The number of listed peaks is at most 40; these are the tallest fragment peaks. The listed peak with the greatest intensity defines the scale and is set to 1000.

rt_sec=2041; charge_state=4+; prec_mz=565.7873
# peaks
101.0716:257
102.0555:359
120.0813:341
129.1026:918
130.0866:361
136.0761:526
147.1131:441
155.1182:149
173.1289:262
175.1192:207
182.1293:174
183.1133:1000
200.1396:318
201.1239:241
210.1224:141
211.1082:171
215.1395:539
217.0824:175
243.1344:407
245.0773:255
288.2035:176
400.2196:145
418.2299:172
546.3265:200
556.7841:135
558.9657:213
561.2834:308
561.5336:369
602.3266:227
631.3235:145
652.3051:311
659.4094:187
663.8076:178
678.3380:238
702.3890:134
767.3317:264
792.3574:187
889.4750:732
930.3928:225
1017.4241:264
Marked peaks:
147.11  y1
418.23  y4
546.33  y5
659.41  y6
558.97  y14³⁺
678.34  y17³⁺
129.10  y1-H2O
130.09  y1-NH3
201.12  y2-NH3
400.22  y4-H2O
210.12  b2-H2O
211.11  b2-NH3
663.81  b11-H2O²⁺
792.36  b13-H2O²⁺
101.07  a1
200.14  a2
561.28  precursor-H2O⁴⁺
561.53  precursor-NH3⁴⁺
102.06  imm E
120.08  imm F
Candidate sequences:
#1 QVDENPRQFTEEQLKEAAK [fairly confident, 90%]
PTMs: none
Formula: C96H154N28O35
Theoretical neutral mass: 2259.1131 Da
Precursor mass error: +3.1 ppm
Share of listed intensity explained: 48%
Cleavages seen: 6 of 18
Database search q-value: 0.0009
Protein: Myophilin-like isoform X1 (LOC116302598, A0A6P8IMJ4)
Protein positions: 150-168

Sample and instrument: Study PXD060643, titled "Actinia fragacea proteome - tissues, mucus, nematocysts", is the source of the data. The analysed material came from Actinia fragacea. Recorded for this sample: extract: SDT buffer protein extract, trypsin digest. Protease: trypsin. Setup: Q Exactive HF, HCD.